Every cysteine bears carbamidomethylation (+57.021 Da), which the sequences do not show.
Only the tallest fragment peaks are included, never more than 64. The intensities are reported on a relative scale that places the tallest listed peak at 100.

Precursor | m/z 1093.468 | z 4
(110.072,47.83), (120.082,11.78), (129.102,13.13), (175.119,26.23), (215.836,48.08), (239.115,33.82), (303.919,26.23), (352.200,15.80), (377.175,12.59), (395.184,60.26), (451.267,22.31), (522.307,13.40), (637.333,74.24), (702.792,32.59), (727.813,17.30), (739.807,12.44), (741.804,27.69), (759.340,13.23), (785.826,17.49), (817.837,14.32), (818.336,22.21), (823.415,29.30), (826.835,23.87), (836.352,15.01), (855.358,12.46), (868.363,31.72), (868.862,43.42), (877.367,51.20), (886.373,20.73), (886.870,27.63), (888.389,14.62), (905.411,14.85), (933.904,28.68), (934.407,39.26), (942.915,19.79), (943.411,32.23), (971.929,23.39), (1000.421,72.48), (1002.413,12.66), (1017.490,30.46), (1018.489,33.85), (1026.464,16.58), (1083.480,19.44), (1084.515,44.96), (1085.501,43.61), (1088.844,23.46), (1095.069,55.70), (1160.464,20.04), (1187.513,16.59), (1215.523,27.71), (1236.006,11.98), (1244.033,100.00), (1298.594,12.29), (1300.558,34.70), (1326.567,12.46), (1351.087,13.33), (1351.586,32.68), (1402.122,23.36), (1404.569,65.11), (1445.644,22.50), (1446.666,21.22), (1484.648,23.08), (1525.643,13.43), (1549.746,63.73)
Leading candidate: AWHPEHFLCSGCSTTLGGSSFFEKDGAPFCPECYFER (90%)
Molecular formula: C194H268N50O59S4
Share of listed intensity explained: 48%
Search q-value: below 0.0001
Protein: Transforming growth factor beta-1-induced transcript 1 protein (Tgfb1i1, Q62219)
Organism: Mus musculus
What each peak is: 175.119 [y1], 1000.421 [y7], 1160.464 [y8], 1404.569 [y10], 702.792 [y10²⁺], 888.389 [y14²⁺], 1215.523 [y20²⁺], 1244.033 [y21²⁺], 1300.558 [y22²⁺], 1351.087 [y23²⁺], 395.184 [b3], 905.411 [b7], 1018.489 [b8], 741.804 [b12²⁺], 886.373 [b15²⁺], 942.915 [b16²⁺], 377.175 [b3-H2O], 826.835 [b14-H2O²⁺], 877.367 [b15-H2O²⁺], 933.904 [b16-H2O²⁺], 110.072 [H immonium], 120.082 [F immonium], 886.870 [b15²⁺ iso1], 934.407 [b16-H2O²⁺ iso1], 943.411 [b16²⁺ iso1], 1351.586 [y23²⁺ iso1]

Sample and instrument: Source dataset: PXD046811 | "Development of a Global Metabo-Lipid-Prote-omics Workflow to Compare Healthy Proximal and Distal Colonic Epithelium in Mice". The sample comes from Mus musculus. Sample details: genotype: wild type; health: healthy. Proteolysis: trypsin. Which instrument and fragmentation? Q Exactive HF-X and HCD.